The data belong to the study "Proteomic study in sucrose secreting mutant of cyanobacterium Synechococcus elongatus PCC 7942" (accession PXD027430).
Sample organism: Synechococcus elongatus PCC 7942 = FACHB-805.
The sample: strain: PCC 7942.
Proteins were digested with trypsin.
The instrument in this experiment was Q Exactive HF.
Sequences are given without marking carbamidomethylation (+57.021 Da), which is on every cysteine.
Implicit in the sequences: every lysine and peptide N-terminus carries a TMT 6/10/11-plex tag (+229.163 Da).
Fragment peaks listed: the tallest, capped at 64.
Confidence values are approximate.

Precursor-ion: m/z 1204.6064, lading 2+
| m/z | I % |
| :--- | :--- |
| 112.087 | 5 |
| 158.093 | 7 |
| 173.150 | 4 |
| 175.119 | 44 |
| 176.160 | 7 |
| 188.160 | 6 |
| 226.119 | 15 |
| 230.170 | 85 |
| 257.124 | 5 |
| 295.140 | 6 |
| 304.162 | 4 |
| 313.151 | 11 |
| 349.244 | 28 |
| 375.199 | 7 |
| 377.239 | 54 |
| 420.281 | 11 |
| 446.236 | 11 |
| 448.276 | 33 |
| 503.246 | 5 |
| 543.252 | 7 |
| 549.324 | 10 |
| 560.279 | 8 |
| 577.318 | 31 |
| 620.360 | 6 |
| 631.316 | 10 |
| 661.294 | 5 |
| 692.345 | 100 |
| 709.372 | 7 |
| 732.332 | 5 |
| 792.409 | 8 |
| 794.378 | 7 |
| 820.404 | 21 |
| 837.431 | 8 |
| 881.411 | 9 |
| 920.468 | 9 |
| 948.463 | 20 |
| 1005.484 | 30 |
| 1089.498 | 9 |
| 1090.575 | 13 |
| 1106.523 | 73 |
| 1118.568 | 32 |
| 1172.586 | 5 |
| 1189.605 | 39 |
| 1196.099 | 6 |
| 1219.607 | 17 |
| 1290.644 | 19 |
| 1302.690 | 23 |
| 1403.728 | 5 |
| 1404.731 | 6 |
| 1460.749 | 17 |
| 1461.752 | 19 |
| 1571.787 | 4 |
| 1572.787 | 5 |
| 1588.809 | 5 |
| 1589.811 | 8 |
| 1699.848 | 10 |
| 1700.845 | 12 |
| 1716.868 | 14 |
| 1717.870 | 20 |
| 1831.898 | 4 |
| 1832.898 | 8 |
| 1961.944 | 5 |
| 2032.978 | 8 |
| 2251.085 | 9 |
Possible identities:
- FAEDQQGLALPQSYANAAER (confidence 99%)
Mass error: +0.5 ppm
Share of listed intensity explained: 93%
Source protein: Phycobiliprotein ApcE (apcE, P28035)
Position in protein: 250-269
Protein's organism: Synechococcus sp.
Order taken from the database: P11-Q12
Fragment matches: 112.087 imm(R-NH3); 158.093 y1-NH3; 175.119 y1; 226.119 internal-PQ; 230.170 intact tag; 257.124 internal-QQ; 295.140 internal-PQS-H2O; 304.162 y2; 313.151 internal-PQS; 349.244 a1; 375.199 y3; 377.239 b1; 420.281 a2; 446.236 y4; 448.276 b2; 543.252 y5-NH3; 549.324 a3; 560.279 y5; 577.318 b3; 631.316 y6; 661.294 internal-PQSYAN; 692.345 b4; 792.409 a5; 794.378 y7; 820.404 b5; 881.411 y8; 920.468 a6; 948.463 b6; 1005.484 b7; 1089.498 y10-NH3; 1090.575 a8; 1106.523 y10; 1118.568 b8; 1172.586 b9-NH3; 1189.605 b9; 1196.099 parent-NH3^2; 1219.607 y11; 1290.644 y12; 1302.690 b10; 1403.728 y13; 1404.731 y13 isotope; 1460.749 y14; 1461.752 y14 isotope; 1571.787 y15-NH3; 1572.787 y15-NH3 isotope; 1588.809 y15; 1589.811 y15 isotope; 1699.848 y16-NH3; 1700.845 y16-NH3 isotope; 1716.868 y16; 1717.870 y16 isotope; 1831.898 y17; 1832.898 y17 isotope